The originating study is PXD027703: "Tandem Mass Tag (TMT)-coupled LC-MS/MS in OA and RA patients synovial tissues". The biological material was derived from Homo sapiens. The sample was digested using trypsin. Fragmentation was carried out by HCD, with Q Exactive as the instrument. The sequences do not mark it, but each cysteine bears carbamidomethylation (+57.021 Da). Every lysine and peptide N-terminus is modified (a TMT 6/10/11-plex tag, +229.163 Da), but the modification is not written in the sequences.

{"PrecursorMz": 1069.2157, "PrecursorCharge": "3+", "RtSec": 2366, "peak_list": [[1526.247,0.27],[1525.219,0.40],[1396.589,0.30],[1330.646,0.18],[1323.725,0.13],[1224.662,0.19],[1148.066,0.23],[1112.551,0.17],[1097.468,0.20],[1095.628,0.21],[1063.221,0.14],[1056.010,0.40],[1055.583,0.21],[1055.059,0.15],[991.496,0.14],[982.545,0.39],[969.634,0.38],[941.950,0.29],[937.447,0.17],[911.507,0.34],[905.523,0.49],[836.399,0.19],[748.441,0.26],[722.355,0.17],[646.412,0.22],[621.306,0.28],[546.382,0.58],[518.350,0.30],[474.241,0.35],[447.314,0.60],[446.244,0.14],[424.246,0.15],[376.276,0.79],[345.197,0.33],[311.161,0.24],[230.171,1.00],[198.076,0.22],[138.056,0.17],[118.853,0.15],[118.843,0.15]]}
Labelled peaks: 376.28 y1 +K, 447.31 y2 +A, 546.38 y3 +V, 748.44 y5 +SD, 911.51 y6 +Y, 982.55 y7 +A, 1095.63 y8 +I, 1224.66 y9 +E, 1323.73 y10 +V, 905.52 y12(2+) +KE, 345.20 b1 +D, 474.24 b2 +E, 621.31 b3 +F, 722.36 b4 +T, 836.40 b5 +N, 937.45 b6 +T, 1097.47 b7 +C, 1396.59 b10 +PSD, 941.95 b12(2+) +KE, 1056.01 b14(2+) +VE, 1112.55 b15(2+) +I, 1148.07 b16(2+) +A, 446.24 a2, 1063.22 parent-H2O(3+), 230.17 intact tag
Candidate peptides:
1. DEFTNTCPSDKEVEIAYSDVAK	0.99
PTMs: only the fixed ones; Elemental formula: C131[13C]12H224N29[15N]3O48S; Mass error: +4.6 ppm; Intensity explained: 71%; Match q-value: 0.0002; Protein match: Chloride intracellular channel protein 4 (CLIC4, Q9Y696)